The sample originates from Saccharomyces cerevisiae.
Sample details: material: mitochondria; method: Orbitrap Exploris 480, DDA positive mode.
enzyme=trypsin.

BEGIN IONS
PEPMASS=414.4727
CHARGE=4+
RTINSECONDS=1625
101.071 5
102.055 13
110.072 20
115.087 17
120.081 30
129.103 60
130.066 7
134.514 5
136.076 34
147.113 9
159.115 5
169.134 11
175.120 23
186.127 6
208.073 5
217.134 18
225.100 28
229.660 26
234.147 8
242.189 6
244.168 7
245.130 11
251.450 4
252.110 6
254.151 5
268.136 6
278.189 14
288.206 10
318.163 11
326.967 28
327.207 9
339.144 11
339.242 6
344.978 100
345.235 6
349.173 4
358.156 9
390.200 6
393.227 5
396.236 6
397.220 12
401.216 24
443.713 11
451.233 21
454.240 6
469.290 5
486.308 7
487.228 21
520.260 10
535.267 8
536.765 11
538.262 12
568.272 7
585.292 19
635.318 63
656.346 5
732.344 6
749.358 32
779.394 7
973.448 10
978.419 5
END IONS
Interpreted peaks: y1 +R at 175.120, y3 +FE at 451.233, y4 +S at 538.262, y5 +P at 635.318, y5^2+ at 318.163, y6 +N at 749.358, y7^2+ +H at 443.713, y8 +S at 973.448, y8^2+ at 487.228, y9^2+ +V at 536.765, y10^2+ +P at 585.292, b2 +LK at 242.189, b3 +P at 339.242, b4 +F at 486.308, y4-H2O at 520.260, y6-NH3 at 732.344, b4-NH3 at 469.290, int(SHN) at 339.144, int(PVSHN) at 535.267, imm E at 102.055, imm H at 110.072, imm F at 120.081
Suggested sequence: LKPFPVSHNPSFER (99%)
Mods: none; Chemical formula: C77H115N21O20; Precursor mass error: -0.6 ppm; Cleavages seen: 11 of 13; Source protein: UDP-N-acetylglucosamine transferase subunit ALG13 (ALG13, P53178); Residues: 181-194; Order not fixed by the main ion series: L1-K2, F12-E13